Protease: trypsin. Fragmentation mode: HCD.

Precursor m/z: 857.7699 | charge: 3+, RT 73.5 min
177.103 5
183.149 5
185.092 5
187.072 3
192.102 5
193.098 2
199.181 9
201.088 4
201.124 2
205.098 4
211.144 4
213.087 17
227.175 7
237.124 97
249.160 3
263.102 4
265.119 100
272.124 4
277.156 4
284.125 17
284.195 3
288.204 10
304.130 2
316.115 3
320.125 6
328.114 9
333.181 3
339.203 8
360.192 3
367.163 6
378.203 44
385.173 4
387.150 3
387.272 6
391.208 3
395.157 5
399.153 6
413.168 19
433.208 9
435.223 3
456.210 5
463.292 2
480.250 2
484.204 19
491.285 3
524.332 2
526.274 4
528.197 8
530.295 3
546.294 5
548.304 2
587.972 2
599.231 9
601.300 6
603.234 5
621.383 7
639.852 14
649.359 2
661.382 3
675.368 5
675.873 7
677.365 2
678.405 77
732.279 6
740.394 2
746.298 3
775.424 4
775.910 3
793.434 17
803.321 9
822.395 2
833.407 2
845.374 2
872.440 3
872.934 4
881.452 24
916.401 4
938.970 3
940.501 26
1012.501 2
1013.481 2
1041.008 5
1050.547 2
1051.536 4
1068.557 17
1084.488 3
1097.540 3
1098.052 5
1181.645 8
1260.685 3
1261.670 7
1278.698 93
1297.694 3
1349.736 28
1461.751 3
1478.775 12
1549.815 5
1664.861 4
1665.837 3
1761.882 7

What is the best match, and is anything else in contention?
TYLLGFDPDAEAPLQFDGPHVIR, 0.99

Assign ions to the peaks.
177.10: internal GF-CO; 183.15: internal PL-CO; 185.09: internal DP-CO; 187.07: internal DA; 199.18: internal LL-CO; 201.09: internal AE; 205.10: internal GF; 211.14: internal PL; 213.09: internal DP; 227.18: internal LL; 237.12: a2; 249.16: internal YL-CO; 263.10: internal FD; 265.12: b2; 272.12: internal AEA; 277.16: internal YL; 284.13: internal PDA; 284.20: internal LLG; 288.20: y2; 316.12: internal DAE; 320.13: internal GFD; 328.11: internal DPD; 339.20: internal PLQ; 360.19: b3-H2O; 378.20: b3; 387.15: internal DAEA; 387.27: y3; 391.21: internal GPHV; 399.15: internal DPDA; 413.17: internal PDAE; 433.21: internal LGFD; 463.29: a4; 484.20: internal PDAEA; 491.29: b4; 524.33: y4; 526.27: y9-NH3²⁺; 530.30: b5-H2O; 548.30: b5; 601.30: internal PLQFD; 621.38: y5; 639.85: y11²⁺; 661.38: y6-NH3; 675.37: y12²⁺; 675.87: y12²⁺ 13C; 677.37: b6-H2O; 678.41: y6; 793.43: y7; 872.44: y16-H2O²⁺; 872.93: y16-NH3²⁺; 881.45: y16²⁺; 938.97: y17²⁺; 940.50: y8; 1012.50: y18²⁺; 1041.01: y19²⁺; 1050.55: y9-H2O; 1051.54: y9-NH3; 1068.56: y9; 1181.65: y10; 1260.69: y11-H2O; 1261.67: y11-NH3; 1278.70: y11; 1349.74: y12; 1461.75: y13-NH3; 1478.78: y13; 1549.82: y14; 1761.88: y16

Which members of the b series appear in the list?
b2, b3, b4 and b5.

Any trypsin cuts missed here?
None were missed.